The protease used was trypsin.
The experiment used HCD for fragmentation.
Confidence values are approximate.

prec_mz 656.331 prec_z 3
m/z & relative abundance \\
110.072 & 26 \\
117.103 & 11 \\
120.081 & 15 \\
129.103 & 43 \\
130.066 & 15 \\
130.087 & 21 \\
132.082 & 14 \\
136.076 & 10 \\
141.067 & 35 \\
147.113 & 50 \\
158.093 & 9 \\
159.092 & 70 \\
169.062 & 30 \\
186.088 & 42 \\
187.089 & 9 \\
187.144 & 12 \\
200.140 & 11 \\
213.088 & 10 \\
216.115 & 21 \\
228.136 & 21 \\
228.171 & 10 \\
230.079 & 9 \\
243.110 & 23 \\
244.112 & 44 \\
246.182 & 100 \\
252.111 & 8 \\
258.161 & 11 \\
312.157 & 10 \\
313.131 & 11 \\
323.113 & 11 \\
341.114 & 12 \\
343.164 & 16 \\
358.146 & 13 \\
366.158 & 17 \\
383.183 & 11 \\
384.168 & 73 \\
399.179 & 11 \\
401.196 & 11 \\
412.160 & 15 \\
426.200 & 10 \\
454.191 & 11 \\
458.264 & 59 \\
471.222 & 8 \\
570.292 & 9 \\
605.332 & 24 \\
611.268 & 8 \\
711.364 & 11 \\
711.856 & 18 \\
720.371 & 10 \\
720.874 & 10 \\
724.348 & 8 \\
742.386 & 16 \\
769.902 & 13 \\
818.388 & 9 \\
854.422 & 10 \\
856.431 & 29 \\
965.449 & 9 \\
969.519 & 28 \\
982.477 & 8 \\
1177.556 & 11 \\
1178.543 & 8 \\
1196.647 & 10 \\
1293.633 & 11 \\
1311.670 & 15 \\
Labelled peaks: 147.113 y1 +K | 246.182 y2 +V | 458.264 y4 +PD | 605.332 y5 +F | 742.386 y6 +H | 856.431 y7 +N | 969.519 y8 +I | 1196.647 y10 +NI | 1311.670 y11 +D | 720.371 y12^2 +Q | 769.902 y13^2 +V | 186.088 b2 +AN | 243.110 b3 +G | 129.103 y1-H2O | 130.087 y1-NH3 | 228.171 y2-H2O | 711.364 y12-H2O^2 | 711.856 y12-NH3^2 | 169.062 b2-NH3 | 412.160 b4-NH3 | 158.093 a2 | 200.140 internal-VQ-CO | 213.088 internal-PD | 228.136 internal-VQ | 230.079 internal-DN | 252.111 internal-NH | 312.157 internal-PDV | 343.164 internal-VQD | 399.179 internal-NHF | 471.222 internal-QDNI | 110.072 immonium H | 120.081 immonium F | 159.092 immonium W | 187.089 b2 isotope | 720.874 y12^2 isotope
Shortlist:
1. ANGWVQDNIINHFPDVK: 0.99
Molecular formula: C89H131N25O26
Explained intensity: 65%
Bond coverage: 13 of 16
Residues the ladder does not order: A1-N2, N8-I9, P14-D15